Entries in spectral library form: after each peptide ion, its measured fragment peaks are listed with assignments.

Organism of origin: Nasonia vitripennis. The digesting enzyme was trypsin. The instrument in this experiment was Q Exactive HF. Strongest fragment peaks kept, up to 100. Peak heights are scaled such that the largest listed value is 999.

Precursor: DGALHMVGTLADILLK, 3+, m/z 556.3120
(672.429, 999) (y6)
(120.081, 772)
(136.075, 759)
(129.102, 551) (y1-H2O)
(147.112, 480) (y1)
(527.355, 466)
(601.394, 416) (y5)
(201.122, 394) (internal DI-CO)
(864.404, 375) (b9-H2O)
(625.272, 360) (b6)
(300.153, 333) (internal LAD)
(260.196, 320) (y2)
(494.235, 303) (b5)
(229.118, 300) (internal DI)
(413.237, 279) (internal LADI)
(173.055, 268) (b2)
(486.365, 256) (y4)
(781.362, 244) (b8)
(130.086, 234) (y1-NH3)
(199.180, 227) (internal IL-CO)
(373.277, 226) (y3)
(724.341, 222) (b7)
(187.143, 222) (y3++)
(785.501, 219) (y7)
(475.247, 217)
(244.092, 216) (b3)
(882.407, 212) (b9)
(342.200, 203) (internal DIL)
(175.118, 191)
(282.180, 190)
(844.521, 175)
(185.164, 169)
(216.098, 144) (a3)
(786.517, 91)
(145.060, 90) (a2)
(159.091, 89)
(348.677, 88)
(943.577, 85) (y9)
(466.240, 85) (a5)
(215.137, 84) (internal TL)
(214.961, 84)
(227.174, 80) (internal IL)
(157.133, 77)
(892.512, 76)
(169.097, 73)
(264.180, 72)
(207.159, 68)
(311.176, 67)
(381.249, 64)
(133.060, 64)
(159.076, 63) (internal GT)
(246.127, 61)
(869.438, 60)
(602.390, 60)
(526.318, 60)
(596.319, 60)
(235.107, 60)
(198.087, 58)
(134.684, 58)
(213.159, 58)
(597.281, 58) (a6)
(310.177, 57)
(787.505, 57)
(722.376, 55)
(173.127, 55)
(233.165, 55)
(640.436, 55)
(977.475, 53) (b10-H2O)
(158.092, 53)
(454.263, 53)
(995.497, 52) (b10)
(945.588, 52)
(625.375, 52)
(263.138, 52)
(426.191, 51)
(245.128, 51)
(177.102, 49)
(131.081, 47) (internal GT-CO)
(221.190, 47)
(130.065, 46)
(368.215, 45)
Assignment confidence: very high

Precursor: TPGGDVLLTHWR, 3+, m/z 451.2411
(120.081, 999)
(599.303, 572) (y4)
(173.128, 395)
(110.071, 367) (Imm-H)
(712.387, 367) (y5)
(219.149, 360)
(129.102, 352)
(175.119, 317) (y1)
(322.186, 280)
(417.558, 280) (y11+++)
(546.303, 273)
(673.384, 260)
(498.255, 258) (y3)
(199.180, 227)
(337.196, 224)
(171.112, 220) (a2)
(147.112, 218)
(825.468, 217) (y6)
(577.308, 209) (y10++)
(676.343, 207)
(136.076, 200)
(102.055, 183)
(361.196, 180) (y2)
(201.123, 179)
(564.313, 177)
(285.133, 176)
(659.387, 175)
(383.238, 171)
(334.106, 165)
(327.128, 158) (internal PGGD)
(197.128, 156)
(539.280, 147) (internal PGGDVL)
(300.155, 141) (y4++)
(426.197, 124) (internal PGGDV)
(219.080, 123)
(301.129, 119)
(580.241, 119)
(230.077, 118) (internal GGD)
(674.398, 114)
(339.165, 111)
(471.233, 107)
(130.086, 107)
(199.107, 106) (b2)
(101.071, 105)
(387.721, 104)
(215.137, 104)
(329.147, 104) (internal GGDV)
(246.182, 104)
(244.164, 102)
(414.216, 90)
(413.235, 81) (y6++)
(247.143, 80)
(400.196, 79)
(453.223, 79)
(155.081, 77)
(191.084, 76)
(237.133, 76)
(249.631, 76) (y3++)
(576.331, 74)
(887.500, 74)
(394.177, 73)
(625.832, 72) (y11++)
(127.086, 72)
(186.087, 70)
(356.696, 68) (y5++)
(620.350, 67)
(426.737, 64)
(227.175, 63)
(513.283, 62)
(549.303, 62)
(521.282, 62)
(185.164, 62)
(772.468, 61)
(166.086, 61)
(183.112, 60)
(372.165, 58)
(158.092, 58) (y1-NH3)
(243.134, 58)
(749.389, 56)
(958.536, 56)
(511.283, 56) (y8-H2O++)
(582.282, 36) (y4-NH3)
(601.279, 34)
(129.066, 34)
(204.133, 34)
(233.164, 33)
(442.233, 32)
(185.128, 32)
(212.102, 32) (internal PGG)
(187.107, 32)
(568.306, 31) (y10-H2O++)
(258.141, 31)
(527.246, 31) (b6)
(324.144, 30)
(509.233, 30) (b6-H2O)
(143.117, 30)
(275.207, 29)
(714.378, 29)
(675.338, 29)
(619.850, 29)
Assignment confidence: very high

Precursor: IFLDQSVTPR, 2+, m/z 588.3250
(233.164, 999) (a2)
(86.097, 896) (Imm-L/I)
(915.487, 841) (y8)
(261.159, 627) (b2)
(802.403, 610) (y7)
(120.081, 475) (Imm-F)
(687.377, 378) (y6)
(559.319, 231) (y5)
(272.171, 178) (y2)
(129.102, 170)
(373.218, 155) (y3)
(1062.554, 137) (y9)
(136.075, 82)
(472.287, 77) (y4)
(670.348, 77) (y6-NH3)
(101.071, 70) (Imm-Q)
(175.119, 65) (y1)
(960.493, 56)
(84.081, 56)
(185.164, 52)
(199.179, 50)
(147.112, 45)
(84.045, 42) (Imm-Q-NH3)
(110.071, 41)
(785.377, 40) (y7-NH3)
(376.186, 39) (internal FLD)
(229.117, 39) (internal LD)
(356.191, 36) (y3-NH3)
(357.175, 35) (internal LDQ)
(255.145, 34) (y2-NH3)
(201.123, 33) (internal VT)
(244.092, 32) (internal DQ)
(898.465, 32) (y8-NH3)
(329.190, 31)
(183.112, 30) (internal VT-H2O)
(82.347, 28)
(504.241, 19) (internal FLDQ)
(718.377, 18)
(335.184, 18) (y6-H2O++)
(102.055, 18)
(243.108, 17)
(157.134, 17)
(133.042, 17)
(818.401, 17)
(244.164, 16)
(784.382, 16)
(528.245, 16)
(740.403, 16)
(339.166, 16)
(158.092, 15) (y1-NH3)
(559.228, 15)
(216.134, 15)
(871.464, 14)
(831.457, 14)
(260.196, 14)
(169.096, 13)
(817.400, 13)
(1055.483, 13)
(930.485, 13)
(226.081, 12)
(215.138, 12)
(811.364, 12)
(531.779, 12) (y9++)
(344.189, 12) (y6++)
(853.381, 12)
(129.065, 12)
(212.102, 11)
(532.289, 11)
(87.055, 11)
(489.274, 11) (b4)
(130.085, 11)
(227.174, 11)
(141.101, 10)
(186.086, 10)
Assignment confidence: very high